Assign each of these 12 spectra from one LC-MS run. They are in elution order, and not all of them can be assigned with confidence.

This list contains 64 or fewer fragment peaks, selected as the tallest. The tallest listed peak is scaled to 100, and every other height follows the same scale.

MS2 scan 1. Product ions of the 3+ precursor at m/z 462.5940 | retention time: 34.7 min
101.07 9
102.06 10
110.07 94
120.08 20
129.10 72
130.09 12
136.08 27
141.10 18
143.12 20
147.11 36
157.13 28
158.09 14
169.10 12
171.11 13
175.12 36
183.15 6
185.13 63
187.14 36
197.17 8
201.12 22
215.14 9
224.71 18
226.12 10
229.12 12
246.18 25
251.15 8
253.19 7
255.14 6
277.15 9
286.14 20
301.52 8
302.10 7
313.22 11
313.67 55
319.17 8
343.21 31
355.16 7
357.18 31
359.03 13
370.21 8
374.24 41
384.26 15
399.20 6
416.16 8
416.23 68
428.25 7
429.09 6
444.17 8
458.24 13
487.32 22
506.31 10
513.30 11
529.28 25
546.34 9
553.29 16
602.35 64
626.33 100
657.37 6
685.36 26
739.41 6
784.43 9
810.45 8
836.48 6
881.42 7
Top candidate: KLAAEN[Deamidated]GVDLGAVK (very likely, 95%)
Elemental formula: C60H104N16O21
Explained intensity: 30%
Order not shown by the fragments: K1-A3, N6-G7, G11-A12
Ions assigned: 102.06 is imm(E); 129.10 is y1-H2O; 130.09 is y1-NH3; 147.11 is y1; 246.18 is y2; 286.14 is internal-DLG; 302.10 is internal-EN[Deamidated]G; 313.22 is b3; 357.18 is internal-DLGA; 374.24 is y4; 384.26 is b4; 487.32 is y5; 513.30 is b5; 602.35 is y6; 685.36 is b7

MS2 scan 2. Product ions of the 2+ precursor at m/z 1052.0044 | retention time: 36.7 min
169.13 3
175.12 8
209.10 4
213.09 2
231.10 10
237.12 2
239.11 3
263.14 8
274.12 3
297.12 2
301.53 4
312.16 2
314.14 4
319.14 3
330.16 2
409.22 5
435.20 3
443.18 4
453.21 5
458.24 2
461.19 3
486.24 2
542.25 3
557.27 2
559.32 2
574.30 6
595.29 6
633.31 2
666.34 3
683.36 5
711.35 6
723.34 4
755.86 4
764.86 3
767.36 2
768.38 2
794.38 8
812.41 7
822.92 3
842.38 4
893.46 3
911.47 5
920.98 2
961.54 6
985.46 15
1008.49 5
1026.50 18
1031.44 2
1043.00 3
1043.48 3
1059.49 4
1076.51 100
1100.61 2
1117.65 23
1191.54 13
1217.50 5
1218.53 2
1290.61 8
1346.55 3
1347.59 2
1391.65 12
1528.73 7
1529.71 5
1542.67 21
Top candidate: ALFGNAHTVDPGQAQGEYAR selected as M+1 (very likely, 90%)
Elemental formula: C91H136N28O30
Explained intensity: 61%
Order not shown by the fragments: A1-A6, P11-Q13, G16-E17, Y18-A19
Ions assigned: 175.12 is y1; 209.10 is internal-AH; 213.09 is internal-DP; 239.11 is internal-HT; 312.16 is internal-VDP; 319.14 is internal-FGN; 409.22 is y3; 453.21 is internal-HTVD; 486.24 is b5-NH3; 557.27 is b6-NH3; 574.30 is b6; 595.29 is y5; 683.36 is a7; 711.35 is b7; 723.34 is y6; 755.86 is y14-H2O++; 764.86 is y14++; 794.38 is y7; 812.41 is b8; 893.46 is b9-H2O; 911.47 is b9; 1008.49 is b10-H2O; 1026.50 is b10; 1043.00 is precursor-NH3++; 1059.49 is y10-NH3; 1076.51 is y10; 1191.54 is y11; 1290.61 is y12; 1391.65 is y13; 1528.73 is y14

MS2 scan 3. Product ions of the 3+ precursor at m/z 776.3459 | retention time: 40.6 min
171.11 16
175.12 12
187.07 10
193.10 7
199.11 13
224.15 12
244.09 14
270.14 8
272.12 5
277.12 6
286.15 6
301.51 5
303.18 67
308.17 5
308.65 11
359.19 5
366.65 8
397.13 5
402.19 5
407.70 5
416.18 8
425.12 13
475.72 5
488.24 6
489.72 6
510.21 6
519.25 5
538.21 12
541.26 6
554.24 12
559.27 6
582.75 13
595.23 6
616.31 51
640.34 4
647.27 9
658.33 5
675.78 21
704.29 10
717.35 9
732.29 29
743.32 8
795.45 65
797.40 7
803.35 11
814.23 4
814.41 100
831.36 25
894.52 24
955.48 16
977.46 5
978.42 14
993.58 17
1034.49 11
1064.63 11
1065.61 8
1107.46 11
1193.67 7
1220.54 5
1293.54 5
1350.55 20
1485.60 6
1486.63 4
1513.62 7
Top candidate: C[Pyro-carbamidomethyl]GSHLGHVFEGEGYPTPTDQR (likely, 70%)
Ions assigned: 171.11 is internal-LG; 175.12 is y1; 187.07 is internal-EG; 199.11 is internal-PT; 244.09 is internal-DQ; 277.12 is internal-FE; 286.15 is y2-NH3; 303.18 is y2; 308.17 is internal-HLG; 308.65 is y5++; 366.65 is b7++; 397.13 is a4; 407.70 is y7++; 416.18 is b8++; 425.12 is b4; 489.72 is b9++; 510.21 is a5; 519.25 is y4; 538.21 is b5; 554.24 is b10++; 582.75 is b11++; 595.23 is b6; 616.31 is y5; 647.27 is b12++; 675.78 is b13++; 704.29 is a7; 717.35 is y6; 732.29 is b7; 814.41 is y7; 831.36 is b8; 977.46 is y8; 978.42 is b9; 1034.49 is y9; 1107.46 is b10; 1220.54 is y11; 1293.54 is b12; 1350.55 is b13; 1513.62 is b14

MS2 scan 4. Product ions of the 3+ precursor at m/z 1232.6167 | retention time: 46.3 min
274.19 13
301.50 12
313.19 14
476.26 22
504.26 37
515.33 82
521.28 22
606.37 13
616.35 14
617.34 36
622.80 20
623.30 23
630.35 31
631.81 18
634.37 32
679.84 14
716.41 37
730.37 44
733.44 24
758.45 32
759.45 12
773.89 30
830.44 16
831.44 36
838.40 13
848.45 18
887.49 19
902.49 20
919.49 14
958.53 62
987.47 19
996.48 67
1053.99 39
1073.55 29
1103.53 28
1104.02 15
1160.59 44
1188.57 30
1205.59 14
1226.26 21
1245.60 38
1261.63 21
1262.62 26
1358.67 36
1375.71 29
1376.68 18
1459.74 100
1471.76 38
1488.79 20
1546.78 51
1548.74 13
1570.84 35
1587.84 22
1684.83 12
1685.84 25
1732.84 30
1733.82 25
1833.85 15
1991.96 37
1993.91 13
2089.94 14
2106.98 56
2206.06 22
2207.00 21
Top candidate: QLAAHLVDAGNDGLIVN[Deamidated]GTTGESPTTSDAEKDQLVR selected as M+2 (very likely, 90%)
Elemental formula: C154H253N45O60
Explained intensity: 92%
Order not shown by the fragments: Q1-A3, A4-H5, G10-D12, G18-T19, P24-T25, Q33-L34, V35-R36
Ions assigned: 274.19 is y2; 313.19 is b3; 504.26 is b5-NH3; 515.33 is y4; 521.28 is b5; 606.37 is a6; 616.35 is b6-H2O; 617.34 is b6-NH3; 622.80 is b13-H2O++; 623.30 is b13-NH3++; 630.35 is y5; 631.81 is b13++; 634.37 is b6; 679.84 is b14-NH3++; 716.41 is b7-NH3; 730.37 is y13++; 733.44 is b7; 758.45 is y6; 773.89 is y14++; 830.44 is b8-H2O; 831.44 is b8-NH3; 838.40 is y15++; 848.45 is b8; 887.49 is y7; 902.49 is b9-NH3; 919.49 is b9; 958.53 is y8; 987.47 is y19-H2O++; 996.48 is y19++; 1053.99 is y20++; 1073.55 is y9; 1103.53 is y21++; 1160.59 is y10; 1188.57 is b12-NH3; 1205.59 is b12; 1226.26 is precursor-NH3+++; 1245.60 is b13-NH3; 1261.63 is y11; 1262.62 is b13; 1358.67 is b14-NH3; 1375.71 is b14; 1459.74 is y13; 1471.76 is b15-NH3; 1488.79 is b15; 1546.78 is y14; 1570.84 is b16-NH3; 1587.84 is b16; 1684.83 is b17-H2O; 1685.84 is b17-NH3; 1732.84 is y16; 1833.85 is y17; 1991.96 is y19; 2089.94 is y20-NH3; 2106.98 is y20; 2206.06 is y21

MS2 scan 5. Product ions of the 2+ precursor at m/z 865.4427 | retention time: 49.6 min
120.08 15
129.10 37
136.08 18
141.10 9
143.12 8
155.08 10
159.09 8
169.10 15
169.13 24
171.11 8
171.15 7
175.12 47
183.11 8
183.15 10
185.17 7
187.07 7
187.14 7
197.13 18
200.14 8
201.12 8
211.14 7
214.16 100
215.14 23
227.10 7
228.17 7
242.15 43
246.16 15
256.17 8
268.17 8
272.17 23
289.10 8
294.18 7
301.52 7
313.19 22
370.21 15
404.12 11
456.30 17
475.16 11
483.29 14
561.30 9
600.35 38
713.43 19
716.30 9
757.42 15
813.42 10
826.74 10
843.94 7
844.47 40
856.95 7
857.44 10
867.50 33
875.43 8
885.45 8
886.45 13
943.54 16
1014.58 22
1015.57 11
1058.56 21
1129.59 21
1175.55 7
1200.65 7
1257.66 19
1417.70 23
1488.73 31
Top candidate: [Carbamidomethyl]-AIAC[Carbamidomethyl]GADAVMIGSPLAR (likely, 70%)
Ions assigned: 143.12 is internal-AV-CO; 171.11 is internal-AV; 175.12 is y1; 183.15 is internal-PL-CO; 187.07 is internal-AD; 211.14 is internal-PL; 214.16 is a2; 242.15 is b2; 246.16 is y2; 289.10 is internal-AC[Carbamidomethyl]G; 313.19 is b3; 404.12 is internal-C[Carbamidomethyl]GAD; 456.30 is y4; 600.35 is y6; 713.43 is y7; 716.30 is b7; 844.47 is y8; 943.54 is y9; 1014.58 is y10; 1129.59 is y11; 1200.65 is y12; 1257.66 is y13; 1417.70 is y14; 1488.73 is y15

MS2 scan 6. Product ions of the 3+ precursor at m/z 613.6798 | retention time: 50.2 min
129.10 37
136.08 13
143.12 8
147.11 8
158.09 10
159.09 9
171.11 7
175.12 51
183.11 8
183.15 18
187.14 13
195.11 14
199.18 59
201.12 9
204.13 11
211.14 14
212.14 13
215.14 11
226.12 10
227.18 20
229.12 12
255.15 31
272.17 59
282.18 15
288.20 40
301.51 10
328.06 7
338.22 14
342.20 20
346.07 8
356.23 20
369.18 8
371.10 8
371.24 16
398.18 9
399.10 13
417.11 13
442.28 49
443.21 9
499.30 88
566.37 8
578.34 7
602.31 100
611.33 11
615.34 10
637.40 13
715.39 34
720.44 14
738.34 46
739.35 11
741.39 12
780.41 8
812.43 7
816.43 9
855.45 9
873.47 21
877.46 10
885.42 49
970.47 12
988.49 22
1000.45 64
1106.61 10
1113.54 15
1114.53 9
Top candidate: KVQPLATLN[Deamidated]GTLC[Carbamidomethyl]AVPR (near certain, 99%)
Elemental formula: C80H139N23O24S
Explained intensity: 41%
Order not shown by the fragments: K1-Q3, P4-L5, T7-L8
Ions assigned: 158.09 is y1-NH3; 175.12 is y1; 211.14 is b2-NH3; 255.15 is y2-NH3; 272.17 is y2; 282.18 is internal-PLA; 338.22 is b3-H2O; 356.23 is b3; 371.24 is y3; 442.28 is y4; 566.37 is b5; 602.31 is y5; 637.40 is b6; 715.39 is y6; 720.44 is b7-H2O; 816.43 is y7; 855.45 is y8-H2O; 873.47 is y8; 970.47 is y9-H2O; 988.49 is y9; 1106.61 is b11-H2O

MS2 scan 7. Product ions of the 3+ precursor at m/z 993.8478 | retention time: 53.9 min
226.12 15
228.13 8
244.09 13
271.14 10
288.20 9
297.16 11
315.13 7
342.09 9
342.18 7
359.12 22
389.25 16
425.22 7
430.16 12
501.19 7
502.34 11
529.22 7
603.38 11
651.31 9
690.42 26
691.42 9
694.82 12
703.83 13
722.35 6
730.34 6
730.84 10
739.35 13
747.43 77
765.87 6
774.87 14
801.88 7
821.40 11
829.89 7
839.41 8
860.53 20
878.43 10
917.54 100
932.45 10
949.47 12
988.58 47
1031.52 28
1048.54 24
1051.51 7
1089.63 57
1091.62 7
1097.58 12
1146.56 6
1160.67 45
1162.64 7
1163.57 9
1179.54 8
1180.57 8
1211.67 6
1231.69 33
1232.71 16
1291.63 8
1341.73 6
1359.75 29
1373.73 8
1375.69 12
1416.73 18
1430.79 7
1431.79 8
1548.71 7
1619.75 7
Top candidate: QVAVDHVEAVDQDAAAGAAATAGLGSTLTLR selected as M+1 (near certain, 99%)
Elemental formula: C125H208N38O46
Explained intensity: 81%
Order not shown by the fragments: Q1-V2, A3-E8, G17-A18, L30-R31
Ions assigned: 228.13 is b2; 244.09 is internal-DQ; 271.14 is internal-AAAG; 288.20 is y2; 315.13 is internal-QDA; 359.12 is internal-DQD; 389.25 is y3; 430.16 is internal-DQDA; 502.34 is y4; 603.38 is y5; 690.42 is y6; 694.82 is b13-H2O++; 703.83 is b13++; 730.34 is b14-H2O++; 730.84 is b14-NH3++; 739.35 is b14++; 747.43 is y7; 765.87 is b15-H2O++; 774.87 is b15++; 801.88 is b16-NH3++; 829.89 is b17-H2O++; 860.53 is y8; 878.43 is b8; 917.54 is y9; 932.45 is b9-NH3; 949.47 is b9; 988.58 is y10; 1031.52 is b10-NH3; 1048.54 is b10; 1051.51 is b23-NH3++; 1089.63 is y11; 1146.56 is b11-NH3; 1160.67 is y12; 1163.57 is b11; 1231.69 is y13; 1291.63 is b12; 1341.73 is y15-H2O; 1359.75 is y15; 1416.73 is y30-H2O++; 1430.79 is y16; 1431.79 is y16 iso1; 1548.71 is b15; 1619.75 is b16

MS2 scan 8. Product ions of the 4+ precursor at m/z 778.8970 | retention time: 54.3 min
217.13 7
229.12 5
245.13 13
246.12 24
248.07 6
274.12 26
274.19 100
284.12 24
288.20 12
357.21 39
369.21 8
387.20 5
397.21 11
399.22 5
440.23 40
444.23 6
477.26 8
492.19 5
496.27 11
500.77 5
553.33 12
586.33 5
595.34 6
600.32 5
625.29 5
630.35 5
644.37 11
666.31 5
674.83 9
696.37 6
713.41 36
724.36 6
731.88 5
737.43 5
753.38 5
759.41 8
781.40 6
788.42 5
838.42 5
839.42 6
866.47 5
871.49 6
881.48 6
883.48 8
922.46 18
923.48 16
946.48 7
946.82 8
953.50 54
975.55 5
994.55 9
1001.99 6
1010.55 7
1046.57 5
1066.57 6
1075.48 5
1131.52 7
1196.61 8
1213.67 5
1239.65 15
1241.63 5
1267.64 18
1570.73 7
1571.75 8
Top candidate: SWLGRPALEEGAPADLVVYEEDPRADVR selected as M+2 (near certain, 99%)
Elemental formula: C137H212N38O45
Explained intensity: 60%
Order not shown by the fragments: S1-W2, P6-L8, E10-G11, P13-A14, D15-L16, Y19-D22, P23-D26, V27-R28
Ions assigned: 229.12 is internal-DL; 246.12 is a2; 274.12 is b2; 274.19 is y2; 284.12 is internal-PAD; 357.21 is y6++; 387.20 is b3; 397.21 is internal-PADL; 399.22 is internal-ADLV; 440.23 is internal-DPRA; 444.23 is b4; 496.27 is internal-PADLV; 595.34 is internal-PADLVV; 600.32 is b5; 625.29 is y10++; 666.31 is y11-NH3++; 674.83 is y11++; 696.37 is y6-NH3; 713.41 is y6; 724.36 is y12++; 838.42 is y14++; 881.48 is b8; 922.46 is y16++; 946.48 is b26+++; 1010.55 is b9; 1196.61 is b11; 1239.65 is a12; 1267.64 is b12

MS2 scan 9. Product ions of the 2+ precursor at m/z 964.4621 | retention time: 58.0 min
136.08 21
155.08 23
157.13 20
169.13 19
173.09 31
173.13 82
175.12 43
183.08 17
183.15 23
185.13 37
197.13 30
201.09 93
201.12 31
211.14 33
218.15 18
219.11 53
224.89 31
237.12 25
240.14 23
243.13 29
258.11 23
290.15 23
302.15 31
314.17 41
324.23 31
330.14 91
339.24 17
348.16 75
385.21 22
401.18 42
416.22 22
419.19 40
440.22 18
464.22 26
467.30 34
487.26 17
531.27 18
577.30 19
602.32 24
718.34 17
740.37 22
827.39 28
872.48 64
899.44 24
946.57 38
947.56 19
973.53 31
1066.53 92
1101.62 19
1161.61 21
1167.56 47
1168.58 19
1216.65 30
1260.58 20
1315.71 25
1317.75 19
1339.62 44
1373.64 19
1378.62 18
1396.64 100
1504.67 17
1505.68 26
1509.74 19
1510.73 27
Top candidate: EAFALGGDTPAASYLDMAK (near certain, 99%)
Elemental formula: C85H130N20O29S
Explained intensity: 50%
Order not shown by the fragments: E1-A2, G7-D8, P10-A12, D16-M17, A18-K19
Ions assigned: 136.08 is imm(Y); 157.13 is internal-AL-CO; 173.09 is a2; 183.08 is b2-H2O; 185.13 is internal-AL; 201.09 is b2; 201.12 is y2-NH3; 218.15 is y2; 219.11 is internal-AF; 240.14 is internal-PAA; 290.15 is internal-AFA; 330.14 is b3-H2O; 348.16 is b3; 401.18 is b4-H2O; 419.19 is b4; 464.22 is y4; 577.30 is y5; 740.37 is y6; 827.39 is y7; 1066.53 is y10; 1167.56 is y11; 1339.62 is y13; 1378.62 is y14-H2O; 1396.64 is y14; 1509.74 is y15; 1510.73 is y15 iso1

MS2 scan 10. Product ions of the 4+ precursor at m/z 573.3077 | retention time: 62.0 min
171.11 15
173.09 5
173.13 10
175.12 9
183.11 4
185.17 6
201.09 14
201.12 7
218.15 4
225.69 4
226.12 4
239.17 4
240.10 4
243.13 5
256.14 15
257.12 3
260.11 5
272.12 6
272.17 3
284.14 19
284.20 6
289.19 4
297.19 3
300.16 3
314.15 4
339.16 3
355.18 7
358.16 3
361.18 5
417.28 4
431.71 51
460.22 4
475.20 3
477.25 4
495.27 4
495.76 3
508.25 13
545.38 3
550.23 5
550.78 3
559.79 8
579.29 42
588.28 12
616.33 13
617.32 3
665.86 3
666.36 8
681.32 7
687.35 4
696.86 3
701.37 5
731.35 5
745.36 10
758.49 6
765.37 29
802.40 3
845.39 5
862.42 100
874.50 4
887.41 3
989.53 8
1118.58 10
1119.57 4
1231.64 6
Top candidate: LSMQQVAEAVIEDAEEKKAAK selected as M+2 (very likely, 90%)
Elemental formula: C97H166N26O35S
Explained intensity: 27%
Order not shown by the fragments: L1-S2, M3-Q4, A7-E8, A14-E16, A20-K21
Ions assigned: 173.13 is a2; 183.11 is b2-H2O; 201.12 is b2; 218.15 is y2; 272.12 is internal-AEA; 284.20 is internal-AVI; 289.19 is y3; 300.16 is internal-VAE; 314.15 is b3-H2O; 358.16 is internal-IED; 417.28 is y4; 460.22 is b4; 475.20 is internal-SMQQ; 495.27 is y9++; 545.38 is y5; 550.78 is y10-H2O++; 559.79 is y10++; 588.28 is b5; 616.33 is y11++; 665.86 is y12++; 666.36 is y12++ iso1; 687.35 is b6; 701.37 is y13++; 874.50 is y8; 887.41 is b8; 989.53 is y9; 1118.58 is y10; 1231.64 is y11

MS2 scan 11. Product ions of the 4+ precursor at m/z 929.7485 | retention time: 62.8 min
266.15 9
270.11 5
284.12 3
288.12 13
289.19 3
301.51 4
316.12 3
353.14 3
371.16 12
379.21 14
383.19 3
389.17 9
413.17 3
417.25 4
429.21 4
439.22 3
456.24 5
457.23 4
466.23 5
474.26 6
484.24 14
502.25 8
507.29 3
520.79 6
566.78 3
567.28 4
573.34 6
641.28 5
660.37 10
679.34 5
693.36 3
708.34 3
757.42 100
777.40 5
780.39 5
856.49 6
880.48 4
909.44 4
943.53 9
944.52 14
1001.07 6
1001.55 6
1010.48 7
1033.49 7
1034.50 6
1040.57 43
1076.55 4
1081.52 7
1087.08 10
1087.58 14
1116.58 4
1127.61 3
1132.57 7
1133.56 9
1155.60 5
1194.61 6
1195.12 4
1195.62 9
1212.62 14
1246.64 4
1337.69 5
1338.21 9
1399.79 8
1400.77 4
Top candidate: TGETLPDAELDSLKKHDAILLGAIGDPSVPSGVLER selected as M+2 (very likely, 90%)
Elemental formula: C162H269N43O56
Explained intensity: 60%
Order not shown by the fragments: T1-E3, P6-E9, L10-A23, G32-V33, L34-R36
Ions assigned: 270.11 is b3-H2O; 284.12 is internal-PDA; 288.12 is b3; 371.16 is b4-H2O; 379.21 is y7++; 383.19 is internal-IGDP; 389.17 is b4; 413.17 is internal-PDAE; 417.25 is y3; 484.24 is b5-H2O; 502.25 is b5; 520.79 is y10++; 573.34 is y5; 641.28 is internal-PDAELD; 660.37 is y6; 757.42 is y7; 856.49 is y8; 943.53 is y9; 1040.57 is y10; 1155.60 is y11; 1194.61 is y12-H2O; 1195.12 is b23++; 1195.62 is b23++ iso1; 1212.62 is y12; 1337.69 is b26++; 1400.77 is y27++

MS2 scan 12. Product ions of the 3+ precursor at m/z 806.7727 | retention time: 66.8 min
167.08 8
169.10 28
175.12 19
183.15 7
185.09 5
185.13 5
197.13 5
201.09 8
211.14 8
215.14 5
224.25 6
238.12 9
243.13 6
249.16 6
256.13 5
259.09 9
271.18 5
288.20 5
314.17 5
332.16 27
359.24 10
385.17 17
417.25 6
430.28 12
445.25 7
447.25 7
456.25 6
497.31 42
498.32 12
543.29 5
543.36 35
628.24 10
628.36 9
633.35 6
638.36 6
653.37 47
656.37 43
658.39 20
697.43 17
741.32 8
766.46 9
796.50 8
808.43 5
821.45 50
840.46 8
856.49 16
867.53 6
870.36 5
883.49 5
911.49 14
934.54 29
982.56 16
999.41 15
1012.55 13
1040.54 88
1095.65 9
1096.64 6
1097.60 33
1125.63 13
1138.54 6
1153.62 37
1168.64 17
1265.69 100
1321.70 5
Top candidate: not identified

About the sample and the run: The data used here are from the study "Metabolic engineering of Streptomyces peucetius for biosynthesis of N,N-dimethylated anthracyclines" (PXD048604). Species of origin: Streptomyces peucetius subsp. caesius. Enzyme: trypsin. Recorded with HCD fragmentation (instrument: Q Exactive HF).